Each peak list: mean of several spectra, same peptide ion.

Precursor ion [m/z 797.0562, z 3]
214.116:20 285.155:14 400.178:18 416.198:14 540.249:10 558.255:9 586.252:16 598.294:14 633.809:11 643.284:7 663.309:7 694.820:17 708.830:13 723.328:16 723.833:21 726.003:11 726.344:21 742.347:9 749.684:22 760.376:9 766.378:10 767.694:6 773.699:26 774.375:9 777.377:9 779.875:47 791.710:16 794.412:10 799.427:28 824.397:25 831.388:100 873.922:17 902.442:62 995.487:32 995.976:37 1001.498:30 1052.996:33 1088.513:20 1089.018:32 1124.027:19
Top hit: AAAADWGVMHIAGHGIPAELMDR
Posterior probability: 0.99
Explained intensity: 83%
Source protein: Leucoanthocyanidin dioxygenase (A2, P41213)
Residues: 85-107
Order taken from the database: M9-I11, G13-H14, P17-A18, E19-R23
Assigned peaks: 663.31 [y5]; 831.39 [y7]; 416.20 [y7++]; 1001.50 [y9]; 598.29 [y11++]; 633.81 [y12++]; 824.40 [y15++]; 873.92 [y16++]; 902.44 [y17++]; 995.49 [y18++]; 1053.00 [y19++]; 1088.51 [y20++]; 726.00 [y20+++]; 1124.03 [y21++]; 749.68 [y21+++]; 214.12 [b3]; 285.16 [b4]; 400.18 [b5]; 586.25 [b6]; 643.28 [b7]; 742.35 [b8]; 694.82 [b14++]; 723.33 [b15++]; 779.88 [b16++]; 558.26 [a6]; 723.83 [b15++ isotope]; 726.34 [y20+++ isotope]; 995.98 [y18++ isotope]; 1089.02 [y20++ isotope]

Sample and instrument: Derived from Zea mays. The spectra were recorded with CID fragmentation.